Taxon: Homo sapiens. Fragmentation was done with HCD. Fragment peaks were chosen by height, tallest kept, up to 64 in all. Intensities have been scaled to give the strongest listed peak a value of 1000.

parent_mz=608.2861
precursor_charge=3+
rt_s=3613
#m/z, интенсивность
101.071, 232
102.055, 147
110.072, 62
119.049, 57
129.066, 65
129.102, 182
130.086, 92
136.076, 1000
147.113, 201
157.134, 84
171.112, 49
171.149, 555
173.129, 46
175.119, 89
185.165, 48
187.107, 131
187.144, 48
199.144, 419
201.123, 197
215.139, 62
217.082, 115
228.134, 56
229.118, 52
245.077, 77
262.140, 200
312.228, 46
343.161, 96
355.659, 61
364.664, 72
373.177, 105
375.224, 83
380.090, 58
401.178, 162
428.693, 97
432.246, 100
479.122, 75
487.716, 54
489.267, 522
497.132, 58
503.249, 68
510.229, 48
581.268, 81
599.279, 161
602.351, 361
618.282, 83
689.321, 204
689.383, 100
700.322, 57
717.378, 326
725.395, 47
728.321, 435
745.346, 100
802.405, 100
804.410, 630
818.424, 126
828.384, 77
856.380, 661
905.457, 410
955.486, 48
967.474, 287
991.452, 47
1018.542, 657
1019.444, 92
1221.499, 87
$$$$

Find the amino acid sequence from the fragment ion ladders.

A precursor at m/z 608.2861 with charge 3+ means a neutral mass of 1821.836 Da.

y series, C-terminal residue first, counted from water plus a proton (19.018):
y1 147.113: +128.095 = K
y2 262.140: +115.027 = D
y3 375.224: +113.084 = L/I
y4 432.246: +57.022 = G
y5 489.267: +57.021 = G
y6 602.351: +113.084 = L/I
y7 717.378: +115.027 = D
y8 804.410: +87.032 = S
y9 967.474: +163.064 = Y
From the final y ion to the whole peptide (MH+): 855.37 = a gap, left open

b series, reading in from the N-terminus, initial value a proton (1.007):
b2 245.077: +244.070 = a gap consistent with D + E, or M(+15.99) + P
b3 401.178: +156.101 = R
b5 599.279: +198.101 = a gap consistent with P + T
b6 728.321: +129.042 = E
b7 856.380: +128.059 = Q
b8 1019.444: +163.064 = Y
b10 1221.499: +202.055 = a gap consistent with D + S

Combined: (244.070 Da)R(198.101 Da)EQYSDLGGLDK. These steps give only the mass of each gap. L is written for L/I.

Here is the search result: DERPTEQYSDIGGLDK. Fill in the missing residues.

244.070: DE, 244.070 by calculation
198.101: PT, 198.100 by calculation
Calculated mass 1821.838 Da; observed 1821.836 Da.

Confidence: firm
Ions assigned: y1 at 147.113, y2 at 262.140, y3 at 375.224, y4 at 432.246, y5 at 489.267, y6 at 602.351, y7 at 717.378, y8 at 804.410, y9 at 967.474, b2 at 245.077, b3 at 401.178, b5 at 599.279, b6 at 728.321, b6++ at 364.664, b7 at 856.380, b7++ at 428.693, b8 at 1019.444, b8++ at 510.229, b10 at 1221.499, y1-H2O at 129.102, y1-NH3 at 130.086, b5-H2O at 581.268, b6-H2O++ at 355.659, a2 at 217.082, a6 at 700.322, a7 at 828.384, a8 at 991.452, internal IG at 171.112, internal DI-CO at 201.123, internal IGG at 228.134, internal DI at 229.118, internal DIGG at 343.161, imm. Q at 101.071, imm. E at 102.055, imm. Y at 136.076